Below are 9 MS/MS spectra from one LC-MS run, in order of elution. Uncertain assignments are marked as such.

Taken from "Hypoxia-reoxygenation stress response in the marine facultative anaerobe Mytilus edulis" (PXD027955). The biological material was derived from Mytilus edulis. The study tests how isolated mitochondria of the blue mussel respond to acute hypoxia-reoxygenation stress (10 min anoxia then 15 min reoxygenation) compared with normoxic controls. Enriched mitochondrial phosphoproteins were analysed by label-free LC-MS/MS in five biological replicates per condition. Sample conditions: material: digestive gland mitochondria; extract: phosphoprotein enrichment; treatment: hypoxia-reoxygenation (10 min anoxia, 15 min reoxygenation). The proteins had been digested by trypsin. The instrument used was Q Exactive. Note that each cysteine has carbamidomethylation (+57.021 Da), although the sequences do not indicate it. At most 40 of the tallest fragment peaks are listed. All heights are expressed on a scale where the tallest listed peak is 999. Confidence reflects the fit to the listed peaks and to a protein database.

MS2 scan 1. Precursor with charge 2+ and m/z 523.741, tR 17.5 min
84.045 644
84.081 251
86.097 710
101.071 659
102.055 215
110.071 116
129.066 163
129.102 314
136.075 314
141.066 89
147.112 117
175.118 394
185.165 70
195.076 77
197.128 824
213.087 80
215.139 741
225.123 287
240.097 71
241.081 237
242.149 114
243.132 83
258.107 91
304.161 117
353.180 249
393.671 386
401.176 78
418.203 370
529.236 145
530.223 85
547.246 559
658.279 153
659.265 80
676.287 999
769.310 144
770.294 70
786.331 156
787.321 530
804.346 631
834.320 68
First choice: ELQEENER, near certain, 99%
Chemical formula: C41H67N13O19; Explained intensity: 74%; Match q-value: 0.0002; Observed mass: 1045.467 Da
Assigned peaks:
ion	m/z
y1	175.118
y2	304.161
y3	418.203
y4	547.246
y5	676.287
y6	804.346
b2	243.132
y3-17	401.176
y4-18	529.236
y4-17	530.223
y5-18	658.279
y5-17	659.265
y6-18	786.331
y6-17	787.321
y6-18^2+	393.671
b2-18	225.123
b3-18	353.180
a1	102.055
a2	215.139
int QE-18	240.097
int LQ	242.149
int QE	258.107
imm E-18	84.045
imm L/I	86.097
imm Q	101.071

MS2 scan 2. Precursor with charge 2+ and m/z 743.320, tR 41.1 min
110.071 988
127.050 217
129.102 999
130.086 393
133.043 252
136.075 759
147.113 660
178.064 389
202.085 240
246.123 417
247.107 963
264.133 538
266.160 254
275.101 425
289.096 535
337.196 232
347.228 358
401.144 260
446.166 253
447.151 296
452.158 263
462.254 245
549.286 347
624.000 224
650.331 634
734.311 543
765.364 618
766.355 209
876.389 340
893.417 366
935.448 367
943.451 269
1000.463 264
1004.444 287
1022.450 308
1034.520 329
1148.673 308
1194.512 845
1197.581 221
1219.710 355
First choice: QYGDEQDTSDSIK, near certain, 99%
Chemical formula: C60H92N16O28; Explained intensity: 55%; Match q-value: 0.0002; Observed mass: 1484.625 Da
Assigned peaks:
ion	m/z
y1	147.113
y3	347.228
y4	462.254
y5	549.286
y6	650.331
y7	765.364
y8	893.417
y9	1022.450
y11	1194.512
y1-18	129.102
y1-17	130.086
y8-17	876.389
y9-18	1004.444
b2-17	275.101
b4-18	446.166
b4-17	447.151
a2	264.133
precursor-18^2+	734.311
imm Y	136.075

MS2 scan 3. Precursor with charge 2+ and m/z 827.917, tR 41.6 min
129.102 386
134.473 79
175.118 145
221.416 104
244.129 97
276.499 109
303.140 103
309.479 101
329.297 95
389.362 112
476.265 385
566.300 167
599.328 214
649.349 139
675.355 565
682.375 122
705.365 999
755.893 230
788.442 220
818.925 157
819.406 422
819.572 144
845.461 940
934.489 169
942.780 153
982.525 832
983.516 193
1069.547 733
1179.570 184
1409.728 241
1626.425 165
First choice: GSTPDKSHGLGAAPFGR, near certain, 99%
Chemical formula: C71H111N23O23; Explained intensity: 73%; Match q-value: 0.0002; Observed mass: 1653.819 Da
Assigned peaks:
ion	m/z
y1	175.118
y4	476.265
y7	675.355
y8	788.442
y9	845.461
y10	982.525
y11	1069.547
y12^2+	599.328
y14	1409.728
y14^2+	705.365
y15^2+	755.893
b13	1179.570
precursor-18^2+	818.925
precursor-17^2+	819.406
int DK	244.129

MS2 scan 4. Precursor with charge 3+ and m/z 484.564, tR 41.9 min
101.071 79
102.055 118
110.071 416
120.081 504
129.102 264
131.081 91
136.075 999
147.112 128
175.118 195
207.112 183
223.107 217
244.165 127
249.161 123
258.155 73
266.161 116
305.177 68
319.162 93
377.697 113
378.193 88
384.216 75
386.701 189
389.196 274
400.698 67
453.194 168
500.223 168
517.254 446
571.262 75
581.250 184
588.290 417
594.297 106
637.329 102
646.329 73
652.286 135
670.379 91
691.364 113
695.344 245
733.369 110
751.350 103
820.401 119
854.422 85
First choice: HKLEEYAQMM(+15.99)R, toss-up, 50% / HKLEEYAQM(+15.99)MR, toss-up, 45%
Observed mass: 1450.670 Da
Assigned peaks for the first candidate:
ion	m/z
y1	175.118
y3	453.194
y4	581.250
y5	652.286
b2	266.161
b5	637.329
b6^2+	400.698
y2-64	258.155
y3-64	389.196
y4-64	517.254
y5-64	588.290
y6-64	751.350
imm Q	101.071
imm E	102.055
imm H	110.071
imm Y	136.075

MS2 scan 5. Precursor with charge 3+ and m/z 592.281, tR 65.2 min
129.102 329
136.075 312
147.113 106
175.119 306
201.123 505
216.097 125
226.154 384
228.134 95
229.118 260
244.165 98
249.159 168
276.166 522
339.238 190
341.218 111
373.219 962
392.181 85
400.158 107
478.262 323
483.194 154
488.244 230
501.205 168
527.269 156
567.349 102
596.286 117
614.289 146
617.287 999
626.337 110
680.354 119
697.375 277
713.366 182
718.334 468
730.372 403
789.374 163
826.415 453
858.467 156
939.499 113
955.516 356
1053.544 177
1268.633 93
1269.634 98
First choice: FDHTIVDGTATEDPTR, near certain, 99%
Chemical formula: C75H115N21O29; Explained intensity: 44%; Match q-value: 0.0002; Observed mass: 1773.821 Da
Assigned peaks:
ion	m/z
y1	175.119
y2	276.166
y3	373.219
y4	488.244
y5	617.287
y6	718.334
y7	789.374
b3	400.158
b4	501.205
b5	614.289
b6	713.366
b4-18	483.194
b5-18	596.286

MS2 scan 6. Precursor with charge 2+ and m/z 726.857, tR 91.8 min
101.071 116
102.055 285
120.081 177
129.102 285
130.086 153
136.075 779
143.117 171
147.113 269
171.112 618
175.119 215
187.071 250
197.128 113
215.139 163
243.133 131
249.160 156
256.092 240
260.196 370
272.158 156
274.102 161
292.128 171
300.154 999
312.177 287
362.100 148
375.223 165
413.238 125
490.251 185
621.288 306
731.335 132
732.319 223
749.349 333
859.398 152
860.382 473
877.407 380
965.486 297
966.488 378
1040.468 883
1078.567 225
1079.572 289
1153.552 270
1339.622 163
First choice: LGELYQQMDDLK, near certain, 99%
Chemical formula: C63H101N15O22S; Explained intensity: 78%; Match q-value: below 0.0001; Observed mass: 1451.699 Da
Assigned peaks:
ion	m/z
y1	147.113
y2	260.196
y3	375.223
y4	490.251
y5	621.288
y6	749.349
y7	877.407
y8	1040.468
y9	1153.552
y11	1339.622
b2	171.112
b3	300.154
b4	413.238
y1-18	129.102
y1-17	130.086
y6-18	731.335
y6-17	732.319
y7-18	859.398
y7-17	860.382
a2	143.117
a3	272.158
int GE	187.071
int EL-28	215.139
int EL	243.133
int YQ	292.128
int MDD	362.100
imm Q	101.071
imm E	102.055
imm Y	136.075

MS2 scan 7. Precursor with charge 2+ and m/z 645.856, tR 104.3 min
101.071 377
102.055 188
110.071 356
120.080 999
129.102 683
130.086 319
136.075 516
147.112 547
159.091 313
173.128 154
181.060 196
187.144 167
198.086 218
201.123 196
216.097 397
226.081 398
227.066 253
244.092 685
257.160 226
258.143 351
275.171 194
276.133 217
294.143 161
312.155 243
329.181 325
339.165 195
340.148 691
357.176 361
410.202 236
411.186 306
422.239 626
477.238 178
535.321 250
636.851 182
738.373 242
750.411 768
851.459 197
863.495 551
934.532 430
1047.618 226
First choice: QDLALSQIFQK, near certain, 99%
Chemical formula: C58H95N15O18; Explained intensity: 82%; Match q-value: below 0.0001; Observed mass: 1289.697 Da
Assigned peaks:
ion	m/z
y1	147.112
y2	275.171
y3	422.239
y4	535.321
y6	750.411
y7	863.495
y8	934.532
y9	1047.618
b2	244.092
b3	357.176
y1-18	129.102
y1-17	130.086
y2-18	257.160
y2-17	258.143
b2-18	226.081
b2-17	227.066
b3-18	339.165
b3-17	340.148
b4-18	410.202
b4-17	411.186
b7-18	738.373
b8-18	851.459
a1	101.071
a2	216.097
a3	329.181
precursor-18^2+	636.851
int LS-28	173.128
int LS	201.123
int FQ	276.133
imm F	120.080

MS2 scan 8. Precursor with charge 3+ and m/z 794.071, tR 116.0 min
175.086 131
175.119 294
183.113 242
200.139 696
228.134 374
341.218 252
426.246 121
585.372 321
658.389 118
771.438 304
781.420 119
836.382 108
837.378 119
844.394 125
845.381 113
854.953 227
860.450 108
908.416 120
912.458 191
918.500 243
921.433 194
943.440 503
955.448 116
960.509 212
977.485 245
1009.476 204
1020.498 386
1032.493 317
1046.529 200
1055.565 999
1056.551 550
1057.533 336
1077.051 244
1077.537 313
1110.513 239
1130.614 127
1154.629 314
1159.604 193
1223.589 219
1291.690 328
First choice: NLLSEDFGNVHVHFGEPLSIR, near certain, 99%
Chemical formula: C107H162N30O32; Explained intensity: 50%; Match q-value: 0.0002; Observed mass: 2379.191 Da
Assigned peaks:
ion	m/z
y1	175.119
y5	585.372
y7	771.438
y8	918.500
y9	1055.565
y10	1154.629
y11	1291.690
y14^2+	781.420
y15^2+	854.953
y16^2+	912.458
y18^2+	1020.498
y19^2+	1077.051
b2	228.134
b3	341.218
a2	200.139

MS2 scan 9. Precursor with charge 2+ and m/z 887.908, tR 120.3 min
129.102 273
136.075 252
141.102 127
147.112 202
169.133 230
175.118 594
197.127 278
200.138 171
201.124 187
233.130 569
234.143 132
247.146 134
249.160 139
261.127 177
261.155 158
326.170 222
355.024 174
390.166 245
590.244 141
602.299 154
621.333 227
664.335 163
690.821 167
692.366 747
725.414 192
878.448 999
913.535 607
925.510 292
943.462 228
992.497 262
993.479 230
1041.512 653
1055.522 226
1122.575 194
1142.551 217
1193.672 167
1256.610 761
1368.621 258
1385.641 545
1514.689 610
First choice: M(+15.99)LEENTYWAFALDR, near certain, 99%
Chemical formula: C80H115N19O25S; Explained intensity: 60%; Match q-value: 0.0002; Observed mass: 1773.801 Da
Assigned peaks:
ion	m/z
y1	175.118
y5	621.333
y6	692.366
y7	878.448
y8	1041.512
y9	1142.551
y10	1256.610
y11	1385.641
y12	1514.689
b2	261.127
b3	390.166
y11-17	1368.621
b2-64	197.127
b3-64	326.170
a2	233.130
imm Y	136.075